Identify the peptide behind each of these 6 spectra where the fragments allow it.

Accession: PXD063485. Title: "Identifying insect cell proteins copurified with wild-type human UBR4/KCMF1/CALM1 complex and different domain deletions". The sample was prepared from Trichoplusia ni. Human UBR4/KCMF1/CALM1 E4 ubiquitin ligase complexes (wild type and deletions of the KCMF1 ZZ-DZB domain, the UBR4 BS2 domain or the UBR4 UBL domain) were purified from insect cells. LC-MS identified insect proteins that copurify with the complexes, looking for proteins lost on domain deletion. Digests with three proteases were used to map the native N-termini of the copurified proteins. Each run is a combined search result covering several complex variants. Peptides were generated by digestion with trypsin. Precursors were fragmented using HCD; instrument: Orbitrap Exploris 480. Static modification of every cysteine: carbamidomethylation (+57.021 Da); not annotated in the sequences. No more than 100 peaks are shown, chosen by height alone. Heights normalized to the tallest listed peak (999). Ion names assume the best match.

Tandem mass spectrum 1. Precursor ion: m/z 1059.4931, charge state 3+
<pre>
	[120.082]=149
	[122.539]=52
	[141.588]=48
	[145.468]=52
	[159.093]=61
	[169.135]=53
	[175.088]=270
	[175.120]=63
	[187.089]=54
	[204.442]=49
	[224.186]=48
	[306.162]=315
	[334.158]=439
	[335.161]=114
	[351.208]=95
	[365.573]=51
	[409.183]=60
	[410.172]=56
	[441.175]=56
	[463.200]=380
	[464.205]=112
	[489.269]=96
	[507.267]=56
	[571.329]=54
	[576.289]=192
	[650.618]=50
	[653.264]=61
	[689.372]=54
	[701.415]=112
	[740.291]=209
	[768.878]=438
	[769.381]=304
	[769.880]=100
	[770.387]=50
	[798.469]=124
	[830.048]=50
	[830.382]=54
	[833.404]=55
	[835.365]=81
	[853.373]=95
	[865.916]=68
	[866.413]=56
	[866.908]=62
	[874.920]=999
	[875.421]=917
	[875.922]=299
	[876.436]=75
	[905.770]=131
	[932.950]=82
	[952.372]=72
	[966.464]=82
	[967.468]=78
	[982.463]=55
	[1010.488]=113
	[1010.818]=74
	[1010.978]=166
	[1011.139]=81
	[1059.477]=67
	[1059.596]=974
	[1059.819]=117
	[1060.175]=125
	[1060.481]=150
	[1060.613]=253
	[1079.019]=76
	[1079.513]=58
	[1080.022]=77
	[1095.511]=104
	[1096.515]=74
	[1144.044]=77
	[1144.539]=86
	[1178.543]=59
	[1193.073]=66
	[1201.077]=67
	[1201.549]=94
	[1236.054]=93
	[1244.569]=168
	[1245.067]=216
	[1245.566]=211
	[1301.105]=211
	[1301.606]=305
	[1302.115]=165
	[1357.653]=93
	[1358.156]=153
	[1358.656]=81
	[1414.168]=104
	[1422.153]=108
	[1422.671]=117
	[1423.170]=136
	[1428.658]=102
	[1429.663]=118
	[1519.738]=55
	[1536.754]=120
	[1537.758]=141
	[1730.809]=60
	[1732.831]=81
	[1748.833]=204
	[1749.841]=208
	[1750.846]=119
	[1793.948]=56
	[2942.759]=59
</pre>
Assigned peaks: imm F at 120.082, imm W at 159.093, y1 at 175.120, a2 at 306.162, b2 at 334.158, b2 M+1 at 335.161, y5^2 at 351.208, HGVD internal at 409.183, b3 at 463.200, b3 M+1 at 464.205, b4 at 576.289, b5 at 689.372, y5 at 701.415, y13^2 at 768.878, y13^2 M+1 at 769.381, y13^2 M+2 at 769.880, y13^2 M+3 at 770.387, y15-H2O^2 at 865.916, y15-H2O^2 M+1 at 866.413, y15-H2O^2 M+2 at 866.908, y15^2 at 874.920, y15^2 M+1 at 875.421, y15^2 M+2 at 875.922, y18^2 at 1010.488, y19^2 at 1079.019, y19^2 M+1 at 1079.513, y19^2 M+2 at 1080.022, y22-NH3^2 at 1236.054, y22^2 at 1244.569, y22^2 M+1 at 1245.067, y22^2 M+2 at 1245.566, y23^2 at 1301.105, y23^2 M+1 at 1301.606, y23^2 M+2 at 1302.115, y24^2 at 1357.653, y24^2 M+1 at 1358.156, y24^2 M+2 at 1358.656, y25^2 at 1422.153, b12 at 1428.658, b12 M+1 at 1429.663, y13-NH3 at 1519.738, y13 at 1536.754, y13 M+1 at 1537.758, y15-H2O at 1730.809, y15 at 1748.833, y15 M+1 at 1749.841, y15 M+2 at 1750.846
First choice: FWEIISDEHGVDPN[+0.9840]GNYIGESDLQRER [90%]
Monoisotopic mass: 3175.4483 Da | Bond coverage: 10 of 26 | Protein: Tubulin beta chain (LOC113508948, A0A7E5X5Y1) | Precursor neutral mass: 3175.457 Da | Stretches of unproven order: F1-W2, S6-E8, G10-D12, P13-N14, G15-D22, L23-E26

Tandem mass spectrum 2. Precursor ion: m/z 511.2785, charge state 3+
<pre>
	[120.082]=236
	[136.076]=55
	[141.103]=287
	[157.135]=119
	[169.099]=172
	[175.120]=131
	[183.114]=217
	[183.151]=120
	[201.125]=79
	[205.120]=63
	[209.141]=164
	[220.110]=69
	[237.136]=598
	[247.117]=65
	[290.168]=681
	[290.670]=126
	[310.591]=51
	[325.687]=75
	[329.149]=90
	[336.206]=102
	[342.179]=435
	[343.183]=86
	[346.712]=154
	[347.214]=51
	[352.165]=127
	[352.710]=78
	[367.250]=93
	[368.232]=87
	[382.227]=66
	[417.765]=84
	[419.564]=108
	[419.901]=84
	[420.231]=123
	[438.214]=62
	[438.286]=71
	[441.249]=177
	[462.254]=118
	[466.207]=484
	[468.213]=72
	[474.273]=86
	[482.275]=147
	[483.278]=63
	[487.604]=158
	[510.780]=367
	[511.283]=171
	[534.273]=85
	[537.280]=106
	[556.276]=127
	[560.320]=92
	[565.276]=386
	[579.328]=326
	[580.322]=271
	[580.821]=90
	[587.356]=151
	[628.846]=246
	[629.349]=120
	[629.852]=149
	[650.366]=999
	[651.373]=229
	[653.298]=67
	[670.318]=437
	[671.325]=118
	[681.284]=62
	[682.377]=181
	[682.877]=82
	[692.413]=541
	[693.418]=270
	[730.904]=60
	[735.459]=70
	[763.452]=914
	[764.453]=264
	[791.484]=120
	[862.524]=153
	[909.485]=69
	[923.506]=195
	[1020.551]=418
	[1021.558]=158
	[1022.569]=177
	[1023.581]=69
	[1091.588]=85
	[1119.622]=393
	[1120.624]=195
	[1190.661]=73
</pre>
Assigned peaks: a2 at 141.103, b2 at 169.099, y2 at 205.120, b6^2 at 325.687, VND internal at 329.149, VHV internal at 336.206, y3 at 342.179, y3 M+1 at 343.183, DVH internal at 352.165, PIR internal at 367.250, b7^2 at 382.227, b4 at 438.286, y4 at 441.249, NDVH internal at 466.207, IRPD internal at 482.275, IRPD internal M+1 at 483.278, y13^3 at 487.604, precursor^3 at 511.283, y5 at 556.276, PIRPD internal at 579.328, b6 at 650.366, b6 M+1 at 651.373, y6-NH3 at 653.298, y6 at 670.318, y6 M+1 at 671.325, y12^2 at 682.377, y12^2 M+1 at 682.877, PIRPDL internal at 692.413, PIRPDL internal M+1 at 693.418, y13^2 at 730.904, a7 at 735.459, b7 at 763.452, b7 M+1 at 764.453, b8 at 862.524, b10 at 1091.588, b11 at 1190.661
First choice: APIRPDLVNDVHVS [99%]
Monoisotopic mass: 1530.8154 Da | Bond coverage: 10 of 13 | Protein: 60S ribosomal protein L4 (LOC113508986, A0A7E5X5U8) | Precursor neutral mass: 1530.814 Da | Stretches of unproven order: I3-R4, P5-D6, V13-S14

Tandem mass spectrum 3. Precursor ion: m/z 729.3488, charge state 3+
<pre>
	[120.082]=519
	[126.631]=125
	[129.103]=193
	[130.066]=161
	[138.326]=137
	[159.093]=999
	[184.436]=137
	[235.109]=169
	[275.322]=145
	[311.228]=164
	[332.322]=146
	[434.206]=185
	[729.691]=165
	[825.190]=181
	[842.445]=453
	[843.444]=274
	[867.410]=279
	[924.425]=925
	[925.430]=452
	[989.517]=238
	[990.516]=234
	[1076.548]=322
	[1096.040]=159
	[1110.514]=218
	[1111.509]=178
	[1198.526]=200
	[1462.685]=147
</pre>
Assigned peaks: imm F at 120.082, y1-H2O at 129.103, imm W at 159.093, FS internal at 235.109, y7^2 at 434.206, b8 at 842.445, b8 M+1 at 843.444, y7 at 867.410, y8 at 924.425, y8 M+1 at 925.430, b9 at 989.517, b9 M+1 at 990.516, b10 at 1076.548, y9 at 1110.514, y9 M+1 at 1111.509
First choice: ALRLDTGN[+0.9840]FSWGSECSTRK [85%]
Monoisotopic mass: 2185.0222 Da | Bond coverage: 5 of 18 | Precursor neutral mass: 2185.025 Da | Stretches of unproven order: A1-N8, S13-K19

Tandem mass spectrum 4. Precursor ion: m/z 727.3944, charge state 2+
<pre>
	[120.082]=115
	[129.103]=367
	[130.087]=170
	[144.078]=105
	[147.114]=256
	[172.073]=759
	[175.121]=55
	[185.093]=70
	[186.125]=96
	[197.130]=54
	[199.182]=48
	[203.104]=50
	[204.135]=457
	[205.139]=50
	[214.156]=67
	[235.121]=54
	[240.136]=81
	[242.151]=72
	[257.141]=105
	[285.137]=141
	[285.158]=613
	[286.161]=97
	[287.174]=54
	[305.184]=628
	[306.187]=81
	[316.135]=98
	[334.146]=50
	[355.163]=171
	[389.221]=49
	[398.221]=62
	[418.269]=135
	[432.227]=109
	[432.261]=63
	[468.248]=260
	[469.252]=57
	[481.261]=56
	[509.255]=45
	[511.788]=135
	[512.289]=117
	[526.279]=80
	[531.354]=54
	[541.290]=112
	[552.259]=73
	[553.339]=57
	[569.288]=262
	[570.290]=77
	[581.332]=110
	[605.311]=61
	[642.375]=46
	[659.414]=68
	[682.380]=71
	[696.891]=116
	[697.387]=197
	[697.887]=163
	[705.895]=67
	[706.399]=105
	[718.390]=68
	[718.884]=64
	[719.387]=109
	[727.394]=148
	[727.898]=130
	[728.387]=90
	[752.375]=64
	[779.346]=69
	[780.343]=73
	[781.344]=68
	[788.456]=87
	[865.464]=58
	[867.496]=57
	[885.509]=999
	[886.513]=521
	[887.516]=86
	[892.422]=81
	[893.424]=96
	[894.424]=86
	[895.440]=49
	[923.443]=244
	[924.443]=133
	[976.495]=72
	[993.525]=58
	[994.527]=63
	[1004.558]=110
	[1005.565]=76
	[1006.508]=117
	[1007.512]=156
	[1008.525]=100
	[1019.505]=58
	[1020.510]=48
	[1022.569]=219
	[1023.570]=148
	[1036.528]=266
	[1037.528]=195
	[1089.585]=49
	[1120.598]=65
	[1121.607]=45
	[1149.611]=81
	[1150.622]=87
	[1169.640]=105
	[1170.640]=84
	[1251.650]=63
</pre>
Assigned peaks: imm F at 120.082, y1-H2O at 129.103, y1-NH3 at 130.087, a1 at 144.078, y1 at 147.114, b1 at 172.073, y2-H2O at 186.125, y2 at 204.135, y2 M+1 at 205.139, QL-CO internal at 214.156, HP internal at 235.121, QL internal at 242.151, FH-CO internal at 257.141, FH internal at 285.137, b2 at 285.158, b2 M+1 at 286.161, y3-H2O at 287.174, y3 at 305.184, y3 M+1 at 306.187, PEQ internal at 355.163, LFH internal at 398.221, y4 at 418.269, b3 at 432.227, PEQL internal at 468.248, PEQL internal M+1 at 469.252, y9^2 at 511.788, y9^2 M+1 at 512.289, y5 at 531.354, a4 at 541.290, b4-NH3 at 552.259, b4 at 569.288, b4 M+1 at 570.290, PEQLI internal at 581.332, y6 at 659.414, PEQLIT internal at 682.380, precursor-H2O^2 at 718.390, precursor^2 at 727.394, precursor^2 M+1 at 727.898, y7 at 788.456, y8-H2O at 867.496, y8 at 885.509, y8 M+1 at 886.513, y8 M+2 at 887.516, b7 at 923.443, b7 M+1 at 924.443, y9-H2O at 1004.558, y9-H2O M+1 at 1005.565, b8-NH3 at 1019.505, b8-NH3 M+1 at 1020.510, y9 at 1022.569, y9 M+1 at 1023.570, b8 at 1036.528, b8 M+1 at 1037.528, b9 at 1149.611, b9 M+1 at 1150.622, y10 at 1169.640, y10 M+1 at 1170.640
First choice: [+43.0058]-QLFHPEQLITGK [80%]; or [+43.0058]-QIFHPEQLITGK [10%]
The I/L forms fit the peaks equally well.
Precursor neutral mass: 1452.774 Da

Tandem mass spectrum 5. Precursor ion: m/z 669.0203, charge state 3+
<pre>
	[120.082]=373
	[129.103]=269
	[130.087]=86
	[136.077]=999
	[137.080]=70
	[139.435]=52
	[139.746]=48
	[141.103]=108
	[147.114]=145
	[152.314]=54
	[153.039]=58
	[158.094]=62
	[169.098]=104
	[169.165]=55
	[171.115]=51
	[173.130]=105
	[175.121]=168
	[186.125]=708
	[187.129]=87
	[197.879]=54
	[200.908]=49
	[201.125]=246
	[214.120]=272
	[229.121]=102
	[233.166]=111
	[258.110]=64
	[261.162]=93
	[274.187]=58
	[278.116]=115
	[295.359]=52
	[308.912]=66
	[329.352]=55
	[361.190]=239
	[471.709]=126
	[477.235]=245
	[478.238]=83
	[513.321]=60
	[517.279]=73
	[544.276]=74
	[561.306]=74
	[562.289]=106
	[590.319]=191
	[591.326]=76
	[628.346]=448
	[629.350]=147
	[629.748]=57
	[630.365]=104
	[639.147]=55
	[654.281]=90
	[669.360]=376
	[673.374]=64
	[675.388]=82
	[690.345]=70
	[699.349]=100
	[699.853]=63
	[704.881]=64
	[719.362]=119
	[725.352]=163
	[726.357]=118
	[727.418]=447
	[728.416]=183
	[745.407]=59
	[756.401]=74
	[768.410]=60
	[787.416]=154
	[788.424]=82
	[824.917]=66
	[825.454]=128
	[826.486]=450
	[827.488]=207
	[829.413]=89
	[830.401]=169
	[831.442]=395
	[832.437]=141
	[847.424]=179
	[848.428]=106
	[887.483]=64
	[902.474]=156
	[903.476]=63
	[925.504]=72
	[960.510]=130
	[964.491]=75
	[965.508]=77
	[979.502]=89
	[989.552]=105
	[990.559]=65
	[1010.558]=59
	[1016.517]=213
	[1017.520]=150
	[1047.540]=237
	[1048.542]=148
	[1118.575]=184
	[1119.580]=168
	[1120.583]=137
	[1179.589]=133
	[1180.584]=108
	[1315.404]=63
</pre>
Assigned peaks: imm Y at 136.077, imm Y M+1 at 137.080, y1-NH3 at 158.094, y1 at 175.121, y2 at 274.187, b4 at 513.321, b5 at 628.346, b5 M+1 at 629.350, y5 at 630.365, b6 at 727.418, b6 M+1 at 728.416, b7 at 826.486, b7 M+1 at 827.488, y7 at 831.442, y8 at 902.474, y8 M+1 at 903.476, b8 at 989.552, b8 M+1 at 990.559, y9 at 1016.517, y9 M+1 at 1017.520, y10 at 1179.589, y10 M+1 at 1180.584
First choice: [+43.0058]-SRIIDVVYNASNNELVR [60%]
Precursor neutral mass: 2004.039 Da
Probable second peptide in the scan: NVFIAQNVASLQELGGSEK (3+, m/z 668.68): y1 at 147.114, b2 at 214.120, b3 at 361.190, y5 at 477.235, y6 at 590.319, b6 at 673.374, y7 at 719.362, b7 at 787.416, y8 at 847.424, y9 at 960.510, y10 at 1047.540, y11 at 1118.575

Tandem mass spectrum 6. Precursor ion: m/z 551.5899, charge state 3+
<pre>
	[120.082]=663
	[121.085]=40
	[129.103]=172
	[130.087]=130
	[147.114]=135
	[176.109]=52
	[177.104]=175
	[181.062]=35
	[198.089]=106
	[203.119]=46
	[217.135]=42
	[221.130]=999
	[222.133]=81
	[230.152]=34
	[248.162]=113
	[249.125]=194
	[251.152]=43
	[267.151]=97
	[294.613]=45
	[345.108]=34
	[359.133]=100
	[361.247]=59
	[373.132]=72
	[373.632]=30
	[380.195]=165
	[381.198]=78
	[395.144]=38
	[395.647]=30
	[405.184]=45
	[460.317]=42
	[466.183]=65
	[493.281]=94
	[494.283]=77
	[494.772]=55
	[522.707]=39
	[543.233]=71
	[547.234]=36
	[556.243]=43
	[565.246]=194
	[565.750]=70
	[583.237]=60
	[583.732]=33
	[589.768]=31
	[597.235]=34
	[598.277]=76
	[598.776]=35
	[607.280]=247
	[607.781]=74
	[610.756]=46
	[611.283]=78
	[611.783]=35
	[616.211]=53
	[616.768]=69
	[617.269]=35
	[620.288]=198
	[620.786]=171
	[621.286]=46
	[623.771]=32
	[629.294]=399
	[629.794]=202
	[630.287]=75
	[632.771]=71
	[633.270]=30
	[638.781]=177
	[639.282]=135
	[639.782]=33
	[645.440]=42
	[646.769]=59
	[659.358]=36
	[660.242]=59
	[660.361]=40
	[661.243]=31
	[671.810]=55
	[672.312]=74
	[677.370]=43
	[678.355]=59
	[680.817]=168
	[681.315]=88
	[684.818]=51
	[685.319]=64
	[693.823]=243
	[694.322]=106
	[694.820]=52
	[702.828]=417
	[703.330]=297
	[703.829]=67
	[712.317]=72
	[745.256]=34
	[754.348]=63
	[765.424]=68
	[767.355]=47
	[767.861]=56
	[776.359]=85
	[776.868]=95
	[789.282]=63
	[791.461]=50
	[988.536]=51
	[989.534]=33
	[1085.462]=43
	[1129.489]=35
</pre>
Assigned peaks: imm F at 120.082, imm F M+1 at 121.085, y1-H2O at 129.103, y1-NH3 at 130.087, y1 at 147.114, a2 at 221.130, a2 M+1 at 222.133, y2-H2O at 230.152, y2 at 248.162, b2 at 249.125, y3 at 361.247, VSSM internal at 405.184, y4 at 460.317, y11-H2O^2 at 620.288, y11-H2O^2 M+1 at 620.786, y11-H2O^2 M+2 at 621.286, y11^2 at 629.294, y11^2 M+1 at 629.794, b5 at 660.242, b5 M+1 at 661.243, y12-H2O^2 at 693.823, y12-H2O^2 M+1 at 694.322, y12-H2O^2 M+2 at 694.820, y12^2 at 702.828, y12^2 M+1 at 703.330, y12^2 M+2 at 703.829, y7 at 765.424, y13-H2O^2 at 767.355, y13-H2O^2 M+1 at 767.861, y13^2 at 776.359, b6 at 789.282
First choice: TFFPEEVSSMVLTK, carrying a calcium ion in place of two protons (+37.947 Da) at an undetermined site [90%]
Precursor neutral mass: 1651.748 Da